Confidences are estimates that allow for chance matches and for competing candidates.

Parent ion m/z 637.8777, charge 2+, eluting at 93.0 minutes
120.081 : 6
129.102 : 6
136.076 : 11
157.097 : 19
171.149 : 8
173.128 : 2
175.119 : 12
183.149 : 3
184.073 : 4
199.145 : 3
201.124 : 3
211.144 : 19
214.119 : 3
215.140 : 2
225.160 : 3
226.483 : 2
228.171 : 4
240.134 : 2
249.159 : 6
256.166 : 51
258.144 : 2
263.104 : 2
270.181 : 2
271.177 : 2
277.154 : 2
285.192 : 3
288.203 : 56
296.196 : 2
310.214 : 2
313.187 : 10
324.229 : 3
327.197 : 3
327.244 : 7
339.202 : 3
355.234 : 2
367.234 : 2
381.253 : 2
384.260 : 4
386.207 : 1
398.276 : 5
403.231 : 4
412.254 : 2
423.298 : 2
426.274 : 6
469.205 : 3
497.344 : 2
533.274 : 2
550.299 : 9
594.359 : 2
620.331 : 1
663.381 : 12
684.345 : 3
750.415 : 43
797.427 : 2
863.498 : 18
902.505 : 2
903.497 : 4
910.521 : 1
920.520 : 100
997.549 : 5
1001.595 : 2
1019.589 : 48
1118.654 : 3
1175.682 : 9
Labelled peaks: 175.12 -> y1 +R, 288.20 -> y2 +L, 403.23 -> y3 +D, 550.30 -> y4 +F, 663.38 -> y5 +L, 750.42 -> y6 +S, 863.50 -> y7 +L, 920.52 -> y8 +G, 1019.59 -> y9 +V, 1118.65 -> y10 +V, 1175.68 -> y11 +G, 157.10 -> b2 +VG, 256.17 -> b3 +V, 355.23 -> b4 +V, 412.25 -> b5 +G, 271.18 -> y2-NH3, 386.21 -> y3-NH3, 533.27 -> y4-NH3, 902.51 -> y8-H2O, 903.50 -> y8-NH3, 594.36 -> b7-H2O, 129.10 -> a2, 228.17 -> a3, 384.26 -> a5, 171.15 -> internal VV-CO, 173.13 -> internal LS-CO, 199.15 -> internal VV, 201.12 -> internal LS, 240.13 -> internal GLS-H2O, 258.14 -> internal GLS, 263.10 -> internal FD, 270.18 -> internal VGL, 313.19 -> internal GVVG, 120.08 -> Imm-F
Suggested sequence: VGVVGLSLFDLR
Match confidence: 0.99
Modified residues: none
Calculated monoisotopic mass: 1273.7394 Da
Precursor mass error: +1.1 ppm
Explained intensity: 80%
Cleavages seen: 11 of 11
Stretches of unproven order: none

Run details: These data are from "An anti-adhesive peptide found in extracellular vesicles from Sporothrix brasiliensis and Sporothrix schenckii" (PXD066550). Sample: Sporothrix sp. Digestion protease: trypsin. Instrument and fragmentation method: Orbitrap Exploris 480, HCD.